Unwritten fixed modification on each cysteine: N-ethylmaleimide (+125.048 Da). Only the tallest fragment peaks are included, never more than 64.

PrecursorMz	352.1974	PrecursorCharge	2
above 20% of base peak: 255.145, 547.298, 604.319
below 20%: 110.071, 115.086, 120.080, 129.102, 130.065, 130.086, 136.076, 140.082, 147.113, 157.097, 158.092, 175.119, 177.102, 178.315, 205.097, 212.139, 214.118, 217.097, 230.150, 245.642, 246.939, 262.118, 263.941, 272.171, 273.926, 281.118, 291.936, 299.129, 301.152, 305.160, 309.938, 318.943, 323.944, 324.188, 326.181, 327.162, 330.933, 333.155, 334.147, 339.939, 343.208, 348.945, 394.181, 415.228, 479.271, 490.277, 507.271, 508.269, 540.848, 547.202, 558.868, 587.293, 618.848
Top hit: VGGFAPR
Confidence in the match: high, 99%
Modified residues: none; Elemental formula: C32H50N10O8; Monoisotopic mass: 702.3813 Da; Bond coverage: 6 of 6; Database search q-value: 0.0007; Observed mass: 702.380 Da; Stretches of unproven order: none
Fragment annotation:
120.080 → imm F
129.102 → a_2
157.097 → b_2
158.092 → y_1-NH3
175.119 → y_1
177.102 → int. GF-CO
205.097 → int. GF
214.118 → b_3
245.642 → y_4(2+)
255.145 → y_2-NH3
262.118 → int. GGF
272.171 → y_2
326.181 → y_3-NH3
333.155 → int. GGFA
343.208 → y_3
490.277 → y_4
547.298 → y_5
587.293 → y_6-NH3
604.319 → y_6

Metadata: The study's record names Yarrowia lipolytica and Rhodotorula toruloides. The sample: strain: IFO0880; material: cells; method: label-free data-dependent acquisition, Orbitrap Fusion Lumos. The enzyme used for digestion was trypsin. Fragmented using HCD.